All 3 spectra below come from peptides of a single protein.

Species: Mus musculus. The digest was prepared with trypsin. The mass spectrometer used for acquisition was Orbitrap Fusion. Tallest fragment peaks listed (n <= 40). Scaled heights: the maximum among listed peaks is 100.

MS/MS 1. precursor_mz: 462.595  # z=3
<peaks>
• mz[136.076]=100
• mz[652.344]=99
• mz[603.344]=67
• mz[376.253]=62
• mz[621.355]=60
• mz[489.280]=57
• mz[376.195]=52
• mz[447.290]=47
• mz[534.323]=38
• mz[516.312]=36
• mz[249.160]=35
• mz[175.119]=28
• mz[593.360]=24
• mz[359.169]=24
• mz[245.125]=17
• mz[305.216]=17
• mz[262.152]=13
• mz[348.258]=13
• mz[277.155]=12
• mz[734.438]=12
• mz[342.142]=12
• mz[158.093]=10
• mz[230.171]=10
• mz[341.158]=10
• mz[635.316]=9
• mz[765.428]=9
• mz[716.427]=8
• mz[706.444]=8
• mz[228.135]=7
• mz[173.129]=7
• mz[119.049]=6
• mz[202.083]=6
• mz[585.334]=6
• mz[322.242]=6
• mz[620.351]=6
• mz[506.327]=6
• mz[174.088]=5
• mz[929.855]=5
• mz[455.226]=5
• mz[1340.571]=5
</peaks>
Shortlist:
  [TMTpro]-AASSIYINSR - secure
Peaks accounted for:
Y immonium: 136.076
y5+: 652.344
b4-H2O+: 603.344
b1+: 376.253
b4+: 621.355
y4+: 489.280
y3+: 376.195
b2+: 447.290
b3+: 534.323
b3-H2O+: 516.312
int(IY-CO): 249.160
y1+: 175.119
a4+: 593.360
y3-NH3+: 359.169
y2-NH3+: 245.125
intact tag: 305.216
y2+: 262.152
a1+: 348.258
int(IY): 277.155
b5+: 734.438
y1-NH3+: 158.093
y5-NH3+: 635.316
y6+: 765.428
b5-H2O+: 716.427
a5+: 706.444
int(IN): 228.135
int(NS): 202.083
a3+: 506.327
int(NS-CO): 174.088

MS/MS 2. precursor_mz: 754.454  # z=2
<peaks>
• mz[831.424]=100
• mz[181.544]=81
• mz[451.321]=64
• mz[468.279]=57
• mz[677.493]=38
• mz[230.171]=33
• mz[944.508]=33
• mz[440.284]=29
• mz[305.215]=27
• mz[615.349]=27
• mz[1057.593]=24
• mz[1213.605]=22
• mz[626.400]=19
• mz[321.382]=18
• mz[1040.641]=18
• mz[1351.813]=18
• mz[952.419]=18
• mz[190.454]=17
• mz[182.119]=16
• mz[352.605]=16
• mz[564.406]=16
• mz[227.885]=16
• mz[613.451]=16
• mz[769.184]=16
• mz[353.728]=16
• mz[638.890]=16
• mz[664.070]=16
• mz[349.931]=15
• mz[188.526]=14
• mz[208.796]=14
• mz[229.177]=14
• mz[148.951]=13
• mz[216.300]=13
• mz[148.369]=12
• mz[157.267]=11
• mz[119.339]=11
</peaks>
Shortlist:
  [TMTpro]-YFTDIIK[TMTpro] - secure
Peaks accounted for:
b4+: 831.424
y1+: 451.321
b1+: 468.279
y3+: 677.493
b5+: 944.508
a1+: 440.284
intact tag: 305.215
b2+: 615.349
b6+: 1057.593
y6+: 1040.641
y2+: 564.406

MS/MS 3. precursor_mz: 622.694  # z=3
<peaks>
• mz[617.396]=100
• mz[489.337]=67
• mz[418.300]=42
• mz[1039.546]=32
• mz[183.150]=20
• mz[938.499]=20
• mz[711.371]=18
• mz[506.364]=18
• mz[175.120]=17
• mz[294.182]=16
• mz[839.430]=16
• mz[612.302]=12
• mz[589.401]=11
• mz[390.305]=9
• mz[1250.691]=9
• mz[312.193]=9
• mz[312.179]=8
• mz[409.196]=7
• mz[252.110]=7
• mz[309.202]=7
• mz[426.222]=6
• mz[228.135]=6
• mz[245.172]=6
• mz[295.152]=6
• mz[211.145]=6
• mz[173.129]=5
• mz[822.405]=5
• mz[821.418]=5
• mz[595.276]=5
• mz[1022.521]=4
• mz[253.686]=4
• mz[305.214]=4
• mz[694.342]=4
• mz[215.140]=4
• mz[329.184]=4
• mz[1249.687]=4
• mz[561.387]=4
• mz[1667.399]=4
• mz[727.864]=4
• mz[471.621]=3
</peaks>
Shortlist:
  [TMTpro]-LAQPITVQVWNHR - secure
Peaks accounted for:
b3+: 617.396
b2+: 489.337
b1+: 418.300
y8+: 1039.546
int(PI-CO): 183.150
y7+: 938.499
y5+: 711.371
y1+: 175.120
int(PIT-H2O): 294.182
y6+: 839.430
y4+: 612.302
a3+: 589.401
a1+: 390.305
int(PIT): 312.193
y2+: 312.179
y3-NH3+: 409.196
int(NH): 252.110
y3+: 426.222
int(VQ): 228.135
y2-NH3+: 295.152
int(PI): 211.145
y6-NH3+: 822.405
y4-NH3+: 595.276
y8-NH3+: 1022.521
intact tag: 305.214
y5-NH3+: 694.342
int(IT): 215.140
int(TVQ): 329.184
y10+: 1249.687

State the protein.
Calpain-5 (Capn5, O08688).

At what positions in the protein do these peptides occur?
YFTDIIK (333-339), AASSIYINSR (446-455), LAQPITVQVWNHR (573-585).

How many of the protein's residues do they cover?
They account for 30 of the protein's 640 residues (5%).